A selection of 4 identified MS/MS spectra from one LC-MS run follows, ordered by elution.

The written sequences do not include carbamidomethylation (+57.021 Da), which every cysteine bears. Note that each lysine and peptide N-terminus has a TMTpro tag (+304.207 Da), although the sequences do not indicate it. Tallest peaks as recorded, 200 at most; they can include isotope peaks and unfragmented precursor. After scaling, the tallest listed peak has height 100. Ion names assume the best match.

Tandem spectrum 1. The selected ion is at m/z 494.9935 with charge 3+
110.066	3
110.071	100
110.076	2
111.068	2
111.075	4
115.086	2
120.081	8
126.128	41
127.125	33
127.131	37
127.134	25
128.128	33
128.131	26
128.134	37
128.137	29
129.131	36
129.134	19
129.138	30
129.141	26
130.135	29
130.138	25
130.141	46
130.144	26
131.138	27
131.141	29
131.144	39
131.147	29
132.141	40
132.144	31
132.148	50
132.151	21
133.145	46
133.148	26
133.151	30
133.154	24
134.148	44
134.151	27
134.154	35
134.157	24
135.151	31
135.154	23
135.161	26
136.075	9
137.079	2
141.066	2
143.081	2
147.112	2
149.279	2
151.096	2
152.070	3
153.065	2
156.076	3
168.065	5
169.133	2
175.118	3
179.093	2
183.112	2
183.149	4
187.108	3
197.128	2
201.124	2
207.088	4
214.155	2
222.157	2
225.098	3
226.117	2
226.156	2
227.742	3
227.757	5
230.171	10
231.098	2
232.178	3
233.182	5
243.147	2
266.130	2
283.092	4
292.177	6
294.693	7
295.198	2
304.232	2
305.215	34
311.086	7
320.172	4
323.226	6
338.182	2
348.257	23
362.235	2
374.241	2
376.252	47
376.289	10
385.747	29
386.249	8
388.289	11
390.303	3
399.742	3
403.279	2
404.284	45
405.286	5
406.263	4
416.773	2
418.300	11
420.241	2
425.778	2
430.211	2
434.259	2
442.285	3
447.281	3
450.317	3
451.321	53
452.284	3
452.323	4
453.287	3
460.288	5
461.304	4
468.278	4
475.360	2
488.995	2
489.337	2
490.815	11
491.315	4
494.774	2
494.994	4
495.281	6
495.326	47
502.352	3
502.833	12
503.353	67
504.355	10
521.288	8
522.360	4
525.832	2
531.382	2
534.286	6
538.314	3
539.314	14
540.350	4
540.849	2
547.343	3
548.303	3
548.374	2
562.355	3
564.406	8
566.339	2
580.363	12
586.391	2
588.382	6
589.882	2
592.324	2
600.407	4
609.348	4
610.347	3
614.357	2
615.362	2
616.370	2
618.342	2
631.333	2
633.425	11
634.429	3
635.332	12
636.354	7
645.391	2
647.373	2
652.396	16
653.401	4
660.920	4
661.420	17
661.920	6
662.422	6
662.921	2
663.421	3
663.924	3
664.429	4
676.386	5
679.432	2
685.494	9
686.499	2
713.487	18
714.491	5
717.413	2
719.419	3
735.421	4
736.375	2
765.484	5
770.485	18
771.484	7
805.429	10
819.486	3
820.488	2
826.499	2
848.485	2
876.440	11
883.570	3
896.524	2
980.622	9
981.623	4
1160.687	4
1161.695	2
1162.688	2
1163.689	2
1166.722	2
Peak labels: 110.071: H immonium | 111.075: H immonium iso1 | 126.128: reporter ion | 127.125: reporter ion | 127.131: reporter ion | 127.134: reporter ion | 128.128: reporter ion | 128.131: reporter ion | 128.134: reporter ion | 128.137: reporter ion | 129.131: reporter ion | 129.134: reporter ion | 129.138: reporter ion | 129.141: reporter ion | 130.135: reporter ion | 130.138: reporter ion | 130.141: reporter ion | 130.144: reporter ion | 131.138: reporter ion | 131.141: reporter ion | 131.144: reporter ion | 131.147: reporter ion | 132.141: reporter ion | 132.144: reporter ion | 132.148: reporter ion | 132.151: reporter ion | 133.145: reporter ion | 133.148: reporter ion | 133.151: reporter ion | 133.154: reporter ion | 134.148: reporter ion | 134.151: reporter ion | 134.154: reporter ion | 134.157: reporter ion | 135.151: reporter ion | 135.154: reporter ion | 135.161: reporter ion | 169.133: int. VP-CO | 179.093: int. HS[Dehydrated]-CO | 183.112: int. S[Dehydrated]L | 197.128: int. VP | 207.088: int. HS[Dehydrated] | 305.215: intact tag | 320.172: int. LHS[Dehydrated] | 376.289: a1 | 385.747: y4^2 | 386.249: y4^2 iso1 | 404.284: b1 | 405.286: b1 iso1 | 416.773: b5-H2O^2 | 425.778: b5^2 | 442.285: y5^2 | 451.321: y1 | 452.323: y1 iso1 | 460.288: b6^2 | 475.360: a2 | 488.995: prec-H2O^3 | 490.815: y6^2 | 491.315: y6^2 iso1 | 494.994: prec^3 | 503.353: b2 | 504.355: b2 iso1 | 540.350: y7^2 | 540.849: y7^2 iso1 | 564.406: y2 | 600.407: b3 | 633.425: y3 | 634.429: y3 iso1 | 685.494: a4 | 686.499: a4 iso1 | 713.487: b4 | 714.491: b4 iso1 | 770.485: y4 | 771.484: y4 iso1 | 883.570: y5 | 980.622: y6 | 981.623: y6 iso1
Proposed sequence: VVPLHS[Dehydrated]LK
Match confidence: 90%
Modified residues: dehydration on S6 | Formula: C58[13C]14H121N13[15N]4O15 | Error: +0.5 ppm | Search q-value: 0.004 | Taxon: Homo sapiens

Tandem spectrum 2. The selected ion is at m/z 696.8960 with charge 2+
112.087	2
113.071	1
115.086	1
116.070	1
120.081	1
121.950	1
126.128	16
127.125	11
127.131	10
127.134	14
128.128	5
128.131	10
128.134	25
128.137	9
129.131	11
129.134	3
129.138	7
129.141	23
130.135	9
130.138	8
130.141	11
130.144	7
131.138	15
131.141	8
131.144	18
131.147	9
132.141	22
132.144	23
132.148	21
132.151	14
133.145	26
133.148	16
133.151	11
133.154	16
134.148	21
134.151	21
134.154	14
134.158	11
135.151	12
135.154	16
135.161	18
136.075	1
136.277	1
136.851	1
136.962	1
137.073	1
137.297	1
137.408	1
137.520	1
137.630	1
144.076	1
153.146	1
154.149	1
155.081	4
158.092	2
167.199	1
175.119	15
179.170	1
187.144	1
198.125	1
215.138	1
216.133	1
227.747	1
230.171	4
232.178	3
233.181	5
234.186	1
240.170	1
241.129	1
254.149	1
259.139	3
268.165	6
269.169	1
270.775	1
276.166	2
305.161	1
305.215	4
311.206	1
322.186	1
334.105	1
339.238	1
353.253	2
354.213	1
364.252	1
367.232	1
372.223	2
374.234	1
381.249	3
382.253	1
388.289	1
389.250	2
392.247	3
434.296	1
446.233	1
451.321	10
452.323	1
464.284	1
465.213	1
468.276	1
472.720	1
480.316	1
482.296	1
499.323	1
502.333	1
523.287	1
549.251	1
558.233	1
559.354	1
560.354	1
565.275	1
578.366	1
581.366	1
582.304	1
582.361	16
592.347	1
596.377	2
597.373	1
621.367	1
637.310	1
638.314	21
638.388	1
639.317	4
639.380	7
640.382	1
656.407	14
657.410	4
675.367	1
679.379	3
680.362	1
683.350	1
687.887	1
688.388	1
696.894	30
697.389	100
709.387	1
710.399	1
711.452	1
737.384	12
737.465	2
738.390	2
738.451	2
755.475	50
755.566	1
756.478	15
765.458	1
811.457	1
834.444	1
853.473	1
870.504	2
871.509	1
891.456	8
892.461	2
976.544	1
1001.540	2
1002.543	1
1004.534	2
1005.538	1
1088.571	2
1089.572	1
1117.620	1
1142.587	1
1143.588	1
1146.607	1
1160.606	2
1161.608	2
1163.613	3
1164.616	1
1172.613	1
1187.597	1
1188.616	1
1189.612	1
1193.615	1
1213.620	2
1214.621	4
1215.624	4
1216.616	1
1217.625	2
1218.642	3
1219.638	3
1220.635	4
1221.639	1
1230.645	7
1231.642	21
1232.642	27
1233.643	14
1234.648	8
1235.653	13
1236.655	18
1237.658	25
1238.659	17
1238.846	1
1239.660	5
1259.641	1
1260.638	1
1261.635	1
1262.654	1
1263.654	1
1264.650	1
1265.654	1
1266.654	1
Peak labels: 112.087: R-NH3 immonium | 126.128: reporter ion | 127.125: reporter ion | 127.131: reporter ion | 127.134: reporter ion | 128.128: reporter ion | 128.131: reporter ion | 128.134: reporter ion | 128.137: reporter ion | 129.131: reporter ion | 129.134: reporter ion | 129.138: reporter ion | 129.141: reporter ion | 130.135: reporter ion | 130.138: reporter ion | 130.141: reporter ion | 130.144: reporter ion | 131.138: reporter ion | 131.141: reporter ion | 131.144: reporter ion | 131.147: reporter ion | 132.141: reporter ion | 132.144: reporter ion | 132.148: reporter ion | 132.151: reporter ion | 133.145: reporter ion | 133.148: reporter ion | 133.151: reporter ion | 133.154: reporter ion | 134.148: reporter ion | 134.151: reporter ion | 134.154: reporter ion | 134.158: reporter ion | 135.151: reporter ion | 135.154: reporter ion | 135.161: reporter ion | 158.092: y1-NH3 | 175.119: y1 | 254.149: int. VPG | 259.139: y2-NH3 | 268.165: int. PGI | 269.169: int. PGI iso1 | 276.166: y2 | 305.215: intact tag | 364.252: a1 | 367.232: int. VPGI | 372.223: y3-NH3 | 381.249: int. PGIL | 382.253: int. PGIL iso1 | 389.250: y3 | 392.247: b1 | 482.296: int. PGILT | 502.333: y4 | 523.287: b2 | 559.354: y5 | 560.354: y5 iso1 | 638.314: b3 | 639.317: b3 iso1 | 639.380: y6-NH3 | 640.382: y6-NH3 iso1 | 656.407: y6 | 657.410: y6 iso1 | 687.887: prec-H2O^2 | 688.388: prec-H2O^2 iso1 | 696.894: prec^2 | 709.387: a4 | 737.384: b4 | 737.465: y7-H2O | 738.390: b4 iso1 | 738.451: y7-NH3 | 755.475: y7 | 756.478: y7 iso1 | 853.473: y8-NH3 | 870.504: y8 | 871.509: y8 iso1 | 891.456: b6 | 892.461: b6 iso1 | 976.544: a7 | 1001.540: y9 | 1002.543: y9 iso1 | 1004.534: b7 | 1005.538: b7 iso1 | 1117.620: b8
Proposed sequence: SMDVPGILTR
Match confidence: 99%
Modified residues: only the fixed ones | Formula: C54[13C]7H106N14[15N]2O18S | Error: +0.5 ppm | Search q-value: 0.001 | Taxon: Homo sapiens

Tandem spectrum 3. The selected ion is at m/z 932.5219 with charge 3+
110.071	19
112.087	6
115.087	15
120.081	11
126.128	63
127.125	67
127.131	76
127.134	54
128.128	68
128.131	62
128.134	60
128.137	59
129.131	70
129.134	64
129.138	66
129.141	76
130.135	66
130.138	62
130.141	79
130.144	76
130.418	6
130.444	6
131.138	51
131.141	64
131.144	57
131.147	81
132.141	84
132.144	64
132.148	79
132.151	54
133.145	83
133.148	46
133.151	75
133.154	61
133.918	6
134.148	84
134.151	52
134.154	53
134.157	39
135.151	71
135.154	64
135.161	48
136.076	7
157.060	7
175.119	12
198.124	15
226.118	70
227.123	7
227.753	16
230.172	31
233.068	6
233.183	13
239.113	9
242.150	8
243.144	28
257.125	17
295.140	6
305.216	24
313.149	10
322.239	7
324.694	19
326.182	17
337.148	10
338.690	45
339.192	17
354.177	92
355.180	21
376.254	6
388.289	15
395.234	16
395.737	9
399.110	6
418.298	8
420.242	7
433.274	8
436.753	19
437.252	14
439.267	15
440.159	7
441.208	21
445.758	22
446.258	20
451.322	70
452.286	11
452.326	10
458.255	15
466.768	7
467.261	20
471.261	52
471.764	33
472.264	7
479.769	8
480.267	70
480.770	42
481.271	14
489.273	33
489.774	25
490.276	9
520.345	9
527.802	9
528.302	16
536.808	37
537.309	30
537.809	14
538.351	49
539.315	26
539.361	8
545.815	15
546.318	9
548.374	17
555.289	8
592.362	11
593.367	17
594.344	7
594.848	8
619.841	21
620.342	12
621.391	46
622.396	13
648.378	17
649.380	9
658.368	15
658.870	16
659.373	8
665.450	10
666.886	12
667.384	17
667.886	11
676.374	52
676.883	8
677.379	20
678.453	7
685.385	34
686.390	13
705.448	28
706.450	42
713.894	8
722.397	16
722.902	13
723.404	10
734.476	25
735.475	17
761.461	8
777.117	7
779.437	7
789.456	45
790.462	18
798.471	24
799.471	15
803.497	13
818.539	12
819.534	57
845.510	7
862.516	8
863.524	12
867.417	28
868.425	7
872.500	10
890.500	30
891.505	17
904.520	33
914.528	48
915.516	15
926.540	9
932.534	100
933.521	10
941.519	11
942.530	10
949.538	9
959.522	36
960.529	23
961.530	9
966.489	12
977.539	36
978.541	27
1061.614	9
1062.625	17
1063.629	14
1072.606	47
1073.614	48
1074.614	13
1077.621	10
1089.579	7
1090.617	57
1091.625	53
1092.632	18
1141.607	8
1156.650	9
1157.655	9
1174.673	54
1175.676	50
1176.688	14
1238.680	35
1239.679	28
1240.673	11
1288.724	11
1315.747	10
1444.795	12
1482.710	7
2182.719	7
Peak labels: 110.071: H immonium | 120.081: F immonium | 126.128: reporter ion | 127.125: reporter ion | 127.131: reporter ion | 127.134: reporter ion | 128.128: reporter ion | 128.131: reporter ion | 128.134: reporter ion | 128.137: reporter ion | 129.131: reporter ion | 129.134: reporter ion | 129.138: reporter ion | 129.141: reporter ion | 130.135: reporter ion | 130.138: reporter ion | 130.141: reporter ion | 130.144: reporter ion | 131.138: reporter ion | 131.141: reporter ion | 131.144: reporter ion | 131.147: reporter ion | 132.141: reporter ion | 132.144: reporter ion | 132.148: reporter ion | 132.151: reporter ion | 133.145: reporter ion | 133.148: reporter ion | 133.151: reporter ion | 133.154: reporter ion | 134.148: reporter ion | 134.151: reporter ion | 134.154: reporter ion | 134.157: reporter ion | 135.151: reporter ion | 135.154: reporter ion | 135.161: reporter ion | 198.124: int. PQ-CO | 226.118: int. PQ | 227.123: int. PQ iso1 | 242.150: int. QL | 257.125: int. QQ | 295.140: int. PSQ-H2O | 305.216: intact tag | 313.149: int. PSQ | 338.690: b3^2 | 339.192: b3^2 iso1 | 354.177: int. PQQ | 355.180: int. PQQ iso1 | 395.234: b4^2 | 395.737: b4^2 iso1 | 436.753: b5-H2O^2 | 437.252: b5-H2O^2 iso1 | 441.208: int. PSQQ | 445.758: b5^2 | 446.258: b5^2 iso1 | 451.322: y1 | 452.286: b1 | 452.326: y1 iso1 | 467.261: int. LPQQ | 480.267: b6-H2O^2 | 480.770: b6-H2O^2 iso1 | 481.271: b6-H2O^2 iso2 | 489.273: b6^2 | 489.774: b6^2 iso1 | 490.276: b6^2 iso2 | 520.345: y2-H2O | 527.802: y6^2 | 528.302: y6^2 iso1 | 536.808: b7-H2O^2 | 537.309: b7-H2O^2 iso1 | 537.809: b7-H2O^2 iso2 | 538.351: y2 | 539.315: b2 | 545.815: b7^2 | 546.318: b7^2 iso1 | 594.344: b8^2 | 594.848: b8^2 iso1 | 619.841: y8^2 | 620.342: y8^2 iso1 | 621.391: y3-CH4SO | 622.396: y3-CH4SO iso1 | 648.378: a3 | 649.380: a3 iso1 | 658.368: b9^2 | 658.870: b9^2 iso1 | 659.373: b9^2 iso2 | 667.384: y3-H2O | 676.374: b3 | 677.379: b3 iso1 | 685.385: y3 | 686.390: y3 iso1 | 713.894: b10-NH3^2 | 722.397: b10^2 | 722.902: b10^2 iso1 | 723.404: b10^2 iso2 | 734.476: y4-CH4SO | 735.475: y4-CH4SO iso1 | 761.461: a4 | 789.456: b4 | 790.462: b4 iso1 | 798.471: y4 | 799.471: y4 iso1 | 862.516: a5 | 863.524: a5 iso1 | 872.500: b5-H2O | 890.500: b5 | 891.505: b5 iso1 | 926.540: y5 | 949.538: a6 | 959.522: b6-H2O | 960.529: b6-H2O iso1 | 961.530: b6-H2O iso2 | 977.539: b6 | 978.541: b6 iso1 | 1062.625: a7 | 1063.629: a7 iso1 | 1072.606: b7-H2O | 1073.614: b7-H2O iso1 | 1074.614: b7-H2O iso2 | 1077.621: y7-CH4SO | 1090.617: b7 | 1091.625: b7 iso1 | 1092.632: b7 iso2 | 1141.607: y7 | 1174.673: y8-CH4SO | 1175.676: y8-CH4SO iso1 | 1176.688: y8-CH4SO iso2 | 1238.680: y8 | 1239.679: y8 iso1 | 1240.673: y8 iso2 | 1315.747: b9
Proposed sequence: FSHLTSLPQQLPSQQLM[Oxidation]SK at M+1
Match confidence: 99%
Modified residues: oxidation on M17 | Formula: C112[13C]14H206N28[15N]4O36S | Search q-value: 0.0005 | Taxon: Homo sapiens

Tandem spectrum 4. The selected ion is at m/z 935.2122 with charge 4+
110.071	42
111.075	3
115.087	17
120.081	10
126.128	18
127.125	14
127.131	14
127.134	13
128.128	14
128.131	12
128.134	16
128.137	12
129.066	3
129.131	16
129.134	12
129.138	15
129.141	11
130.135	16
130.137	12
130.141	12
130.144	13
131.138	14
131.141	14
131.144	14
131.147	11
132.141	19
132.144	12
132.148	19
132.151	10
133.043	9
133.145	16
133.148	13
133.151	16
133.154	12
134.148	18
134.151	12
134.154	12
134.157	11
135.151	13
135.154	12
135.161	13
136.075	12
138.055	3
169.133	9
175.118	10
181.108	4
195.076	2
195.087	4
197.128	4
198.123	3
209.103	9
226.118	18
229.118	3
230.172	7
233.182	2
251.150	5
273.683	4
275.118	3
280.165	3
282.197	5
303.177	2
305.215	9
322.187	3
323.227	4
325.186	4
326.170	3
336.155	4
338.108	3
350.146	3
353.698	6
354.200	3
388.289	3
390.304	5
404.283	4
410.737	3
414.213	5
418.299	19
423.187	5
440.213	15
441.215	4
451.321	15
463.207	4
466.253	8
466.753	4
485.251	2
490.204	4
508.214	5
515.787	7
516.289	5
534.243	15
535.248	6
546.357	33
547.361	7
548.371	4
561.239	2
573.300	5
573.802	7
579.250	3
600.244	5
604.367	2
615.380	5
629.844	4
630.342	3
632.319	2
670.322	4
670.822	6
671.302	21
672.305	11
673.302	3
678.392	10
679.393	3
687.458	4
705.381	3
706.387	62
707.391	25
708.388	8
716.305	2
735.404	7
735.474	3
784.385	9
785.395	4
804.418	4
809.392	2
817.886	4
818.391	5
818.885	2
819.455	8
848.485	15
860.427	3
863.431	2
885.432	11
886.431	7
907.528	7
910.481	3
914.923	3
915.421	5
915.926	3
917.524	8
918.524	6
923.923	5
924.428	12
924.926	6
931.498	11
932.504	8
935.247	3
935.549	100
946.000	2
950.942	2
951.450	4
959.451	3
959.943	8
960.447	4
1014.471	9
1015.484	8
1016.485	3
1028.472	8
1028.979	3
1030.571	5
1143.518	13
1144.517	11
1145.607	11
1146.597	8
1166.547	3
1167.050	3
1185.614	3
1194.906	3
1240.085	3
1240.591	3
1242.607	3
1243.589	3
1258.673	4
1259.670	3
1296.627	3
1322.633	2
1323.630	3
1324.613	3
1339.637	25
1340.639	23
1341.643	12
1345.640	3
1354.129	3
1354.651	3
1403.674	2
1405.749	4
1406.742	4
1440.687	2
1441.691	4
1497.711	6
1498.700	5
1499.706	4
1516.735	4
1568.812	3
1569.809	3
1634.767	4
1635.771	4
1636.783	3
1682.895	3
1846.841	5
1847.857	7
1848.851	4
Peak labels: 110.071: H immonium | 111.075: H immonium iso1 | 120.081: F immonium | 126.128: reporter ion | 127.125: reporter ion | 127.131: reporter ion | 127.134: reporter ion | 128.128: reporter ion | 128.131: reporter ion | 128.134: reporter ion | 128.137: reporter ion | 129.131: reporter ion | 129.134: reporter ion | 129.138: reporter ion | 129.141: reporter ion | 130.135: reporter ion | 130.137: reporter ion | 130.141: reporter ion | 130.144: reporter ion | 131.138: reporter ion | 131.141: reporter ion | 131.144: reporter ion | 131.147: reporter ion | 132.141: reporter ion | 132.144: reporter ion | 132.148: reporter ion | 132.151: reporter ion | 133.043: C(cam) immonium | 133.145: reporter ion | 133.148: reporter ion | 133.151: reporter ion | 133.154: reporter ion | 134.148: reporter ion | 134.151: reporter ion | 134.154: reporter ion | 134.157: reporter ion | 135.151: reporter ion | 135.154: reporter ion | 135.161: reporter ion | 136.075: Y immonium | 169.133: int. PV-CO | 175.118: y1 | 181.108: int. HA-CO | 195.087: int. HG | 197.128: int. PV | 198.123: int. PQ-CO | 209.103: int. HA | 226.118: int. PQ | 229.118: int. DL | 251.150: int. LH | 303.177: y2 | 305.215: intact tag | 322.187: int. LHA | 325.186: int. PQV | 326.170: int. PVE | 336.155: y5^2 | 350.146: int. PDH | 390.304: a1 | 414.213: int. YLH | 418.299: b1 | 440.213: int. PQVD | 441.215: int. PQVD iso1 | 463.207: y3 | 485.251: int. YLHA | 508.214: int. PDHGT | 534.243: y4 | 535.248: y4 iso1 | 546.357: b2 | 547.361: b2 iso1 | 670.322: y11^2 | 670.822: y11^2 iso1 | 671.302: y5 | 672.305: y5 iso1 | 678.392: a3 | 679.393: a3 iso1 | 706.387: b3 | 707.391: b3 iso1 | 708.388: b3 iso2 | 784.385: y6 | 817.886: y14^2 | 818.391: y14^2 iso1 | 818.885: y14^2 iso2 | 885.432: y7 | 886.431: y7 iso1 | 914.923: y16-H2O^2 | 915.421: y16-NH3^2 | 915.926: y16-NH3^2 iso1 | 923.923: y16^2 | 924.428: y16^2 iso1 | 924.926: y16^2 iso2 | 931.498: b5 | 932.504: b5 iso1 | 950.942: y17-NH3^2 | 951.450: y17-NH3^2 iso1 | 959.451: y17^2 | 1014.471: y8 | 1015.484: y8 iso1 | 1016.485: y8 iso2 | 1030.571: b6 | 1143.518: y9 | 1144.517: y9 iso1 | 1258.673: b8 | 1259.670: b8 iso1 | 1339.637: y11 | 1340.639: y11 iso1 | 1341.643: y11 iso2 | 1405.749: b9 | 1406.742: b9 iso1 | 1440.687: y12 | 1441.691: y12 iso1 | 1497.711: y13 | 1568.812: b10 | 1569.809: b10 iso1 | 1634.767: y14 | 1635.771: y14 iso1 | 1636.783: y14 iso2 | 1846.841: y16 | 1847.857: y16 iso1 | 1848.851: y16 iso2
Proposed sequence: LQCPQVDLFYLHAPDHGTPVEETLHACQR at M+2
Match confidence: 99%
Modified residues: only the fixed ones | Formula: C158[13C]7H252N44[15N]2O49S2 | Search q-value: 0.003 | Taxon: Homo sapiens

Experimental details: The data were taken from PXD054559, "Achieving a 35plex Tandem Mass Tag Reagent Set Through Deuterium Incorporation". Taxonomy: Homo sapiens. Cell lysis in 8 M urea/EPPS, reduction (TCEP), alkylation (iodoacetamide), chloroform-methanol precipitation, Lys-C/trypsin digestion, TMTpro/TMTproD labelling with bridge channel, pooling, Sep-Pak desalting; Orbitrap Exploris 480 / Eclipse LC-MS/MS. Recorded for this sample: material: cells. The peptides result from digestion with trypsin. Fragmentation used: HCD.